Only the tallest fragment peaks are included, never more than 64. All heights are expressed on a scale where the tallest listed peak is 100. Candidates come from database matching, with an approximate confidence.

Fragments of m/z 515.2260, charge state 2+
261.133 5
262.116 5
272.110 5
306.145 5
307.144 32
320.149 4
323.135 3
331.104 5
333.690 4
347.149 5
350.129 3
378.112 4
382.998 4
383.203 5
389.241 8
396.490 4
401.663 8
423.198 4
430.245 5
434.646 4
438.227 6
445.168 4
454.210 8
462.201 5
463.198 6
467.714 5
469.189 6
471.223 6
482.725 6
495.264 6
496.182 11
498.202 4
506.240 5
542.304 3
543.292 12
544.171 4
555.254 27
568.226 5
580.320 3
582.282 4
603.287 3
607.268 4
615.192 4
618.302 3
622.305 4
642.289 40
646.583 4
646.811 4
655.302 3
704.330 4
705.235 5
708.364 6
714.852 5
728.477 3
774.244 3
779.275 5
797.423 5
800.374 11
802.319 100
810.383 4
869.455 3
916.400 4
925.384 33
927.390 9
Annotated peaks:
ion	m/z
y2 +C(+57.02)K	307.144
y3 +F	454.210
y4 +T	555.254
y5 +S	642.289
y6 +C(+57.02)	802.319
y6++	401.663
int(LC(+57.02)ST)	462.201
int(C(+57.02)STF)	496.182
Ranking:
* NLC(+57.02)STFC(+57.02)K: 99%
Modifications: carbamidomethylation on C3 and carbamidomethylation on C7
Calculated mass: 1028.4419 Da
Precursor mass error: -4.4 ppm
Matched intensity: 44%
Protein match: Alpha-S2-casein (CSN1S2, P02663)
Residues: 49-56
Species: Bos taurus
Peptide ends: one end was not made by the enzyme
Residues whose order the peaks leave open: N1-L2, C7-K8

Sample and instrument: Organism: Rattus norvegicus. Experimental condition: material: mesenteric artery; extract: anti-acetylated tubulin immunoprecipitation, trypsin and Glu-C digest. The peptides come from proteins digested with trypsin. MS used: timsTOF Pro. Multiply charged fragments may be listed at their singly charged m/z, since the data were charge-deconvoluted.